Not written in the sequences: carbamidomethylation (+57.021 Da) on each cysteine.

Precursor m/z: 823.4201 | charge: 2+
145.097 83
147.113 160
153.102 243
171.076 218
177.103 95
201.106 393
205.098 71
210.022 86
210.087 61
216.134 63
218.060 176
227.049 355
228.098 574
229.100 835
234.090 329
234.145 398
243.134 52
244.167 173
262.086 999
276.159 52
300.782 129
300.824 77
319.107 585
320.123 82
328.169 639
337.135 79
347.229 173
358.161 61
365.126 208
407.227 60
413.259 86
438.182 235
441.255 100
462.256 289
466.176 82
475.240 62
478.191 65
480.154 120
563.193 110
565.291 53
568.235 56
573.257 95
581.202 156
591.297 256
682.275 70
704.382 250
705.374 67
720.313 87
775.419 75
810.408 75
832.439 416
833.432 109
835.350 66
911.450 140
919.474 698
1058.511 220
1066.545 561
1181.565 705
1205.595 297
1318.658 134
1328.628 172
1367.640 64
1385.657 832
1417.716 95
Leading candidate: PMVIFFTSGTTGYPK
Probability: 99%
Other contenders: none close
Modified residues: none; Elemental formula: C78H116N16O21S; Monoisotopic mass: 1644.8222 Da; Intensity explained: 24%; Cleavages seen: 10 of 14; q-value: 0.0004; Precursor neutral mass: 1644.826 Da; Cleavage: one end was not made by the enzyme; Stretches of unproven order: P1-M2, S8-T10, T11-G12
Assigned peaks: 147.113 = y1; 201.106 = a2; 229.100 = b2; 244.167 = y2; 328.169 = b3; 407.227 = y3; 413.259 = a4; 441.255 = b4; 565.291 = y5; 810.408 = y8; 911.450 = y9; 1058.511 = y10; 1205.595 = y11; 1318.658 = y12; 1417.716 = y13

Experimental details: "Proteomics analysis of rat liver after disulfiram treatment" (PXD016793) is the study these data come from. The sample was prepared from Rattus norvegicus. Proteolysis was carried out with trypsin. Spectra were recorded on Q Exactive using HCD fragmentation.